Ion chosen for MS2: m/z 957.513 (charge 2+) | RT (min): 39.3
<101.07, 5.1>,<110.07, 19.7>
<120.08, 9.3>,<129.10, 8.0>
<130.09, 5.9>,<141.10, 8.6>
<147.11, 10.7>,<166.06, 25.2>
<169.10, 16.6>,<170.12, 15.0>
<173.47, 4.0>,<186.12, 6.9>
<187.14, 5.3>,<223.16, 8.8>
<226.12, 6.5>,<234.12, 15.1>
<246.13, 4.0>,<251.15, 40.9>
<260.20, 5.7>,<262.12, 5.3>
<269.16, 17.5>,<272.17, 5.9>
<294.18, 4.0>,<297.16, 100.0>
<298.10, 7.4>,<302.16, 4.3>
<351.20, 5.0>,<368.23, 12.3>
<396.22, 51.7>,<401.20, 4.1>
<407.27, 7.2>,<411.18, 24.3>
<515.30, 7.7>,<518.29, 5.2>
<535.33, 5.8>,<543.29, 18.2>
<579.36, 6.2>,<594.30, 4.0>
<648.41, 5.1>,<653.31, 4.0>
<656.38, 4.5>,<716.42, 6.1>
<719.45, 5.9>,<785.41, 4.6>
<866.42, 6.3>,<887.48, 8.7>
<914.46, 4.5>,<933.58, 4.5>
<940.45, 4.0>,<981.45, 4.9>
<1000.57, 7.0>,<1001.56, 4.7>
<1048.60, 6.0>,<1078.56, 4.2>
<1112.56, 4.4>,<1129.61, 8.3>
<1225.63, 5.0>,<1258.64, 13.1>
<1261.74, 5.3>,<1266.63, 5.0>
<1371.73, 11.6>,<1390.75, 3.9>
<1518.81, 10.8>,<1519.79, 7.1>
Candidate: IHC(cam)LENVDK(hib)ALQFLK
Assignment confidence: 0.90
Molecular formula: C86H140N22O25S
Monoisotopic mass: 1913.0081 Da
Bonds covered: 12 of 14
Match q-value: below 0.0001
Labelled peaks: imm. Q (101.07); imm. H (110.07); imm. F (120.08); y1-H2O+ (129.10); y1-NH3+ (130.09); y1+ (147.11); a2+ (223.16); b2+ (251.15); y2+ (260.20); int DK(hib)A (401.20); y3+ (407.27); b3+ (411.18); y4-NH3+ (518.29); y4+ (535.33); y5+ (648.41); b5+ (653.31); y6+ (719.45); b7+ (866.42); y7+ (933.58); b8+ (981.45); y8+ (1048.60); y10+ (1261.74); b10+ (1266.63); y11+ (1390.75)

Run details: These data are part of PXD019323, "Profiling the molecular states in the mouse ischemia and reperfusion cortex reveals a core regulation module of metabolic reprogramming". The specimen is from Mus musculus. The proteins were cleaved with trypsin. Instrument and fragmentation method: Q Exactive Plus, HCD.